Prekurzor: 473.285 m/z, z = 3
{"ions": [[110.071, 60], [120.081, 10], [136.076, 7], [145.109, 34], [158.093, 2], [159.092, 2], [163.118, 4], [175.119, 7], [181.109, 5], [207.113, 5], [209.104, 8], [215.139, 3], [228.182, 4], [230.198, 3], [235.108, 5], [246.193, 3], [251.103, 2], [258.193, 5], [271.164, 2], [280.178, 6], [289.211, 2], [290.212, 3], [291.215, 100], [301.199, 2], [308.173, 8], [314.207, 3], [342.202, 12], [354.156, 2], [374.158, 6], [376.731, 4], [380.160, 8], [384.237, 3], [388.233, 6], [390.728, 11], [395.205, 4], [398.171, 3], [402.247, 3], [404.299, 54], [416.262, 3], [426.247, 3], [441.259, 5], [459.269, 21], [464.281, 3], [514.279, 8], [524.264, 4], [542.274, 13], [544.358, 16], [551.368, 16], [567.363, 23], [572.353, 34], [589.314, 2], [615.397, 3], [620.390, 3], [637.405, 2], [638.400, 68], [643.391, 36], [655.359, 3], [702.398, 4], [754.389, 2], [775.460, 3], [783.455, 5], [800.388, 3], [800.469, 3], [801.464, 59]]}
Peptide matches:
1. (itraq4)-IGSGLAHAYIK(itraq4)	high, 99%
Modified residues: an iTRAQ 4-plex tag on the N-terminus and an iTRAQ 4-plex tag on K11
Calculated mass: 1416.8333 Da
Explained intensity: 69%
Bonds covered: 9 of 10
Protein: Leucine-rich repeat-containing protein 23 (Lrrc23, O35125)
Protein's organism: Mus musculus
Annotated peaks: 110.071 -> immonium H, 136.076 -> immonium Y, 145.109 -> intact tag, 181.109 -> internal-AH-CO, 207.113 -> internal-AY-CO, 209.104 -> internal-AH, 230.198 -> a1, 235.108 -> internal-AY, 258.193 -> b1, 291.215 -> y1, 384.237 -> b3-H2O, 388.233 -> y5^2, 390.728 -> b7^2, 402.247 -> b3, 404.299 -> y2, 426.247 -> b8^2, 441.259 -> b4-H2O, 459.269 -> b4, 544.358 -> a5, 567.363 -> y3, 572.353 -> b5, 615.397 -> a6, 620.390 -> y4-H2O, 638.400 -> y4, 643.391 -> b6, 775.460 -> y5

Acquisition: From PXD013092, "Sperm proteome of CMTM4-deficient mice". Organism: Mus musculus. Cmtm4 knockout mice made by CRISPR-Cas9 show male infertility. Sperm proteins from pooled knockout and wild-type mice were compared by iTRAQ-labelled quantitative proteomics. Recorded for this sample: material: sperm; itraq mix: Cmtm4 knockout and wild type. Digestion was done with trypsin. Instrument = Q Exactive.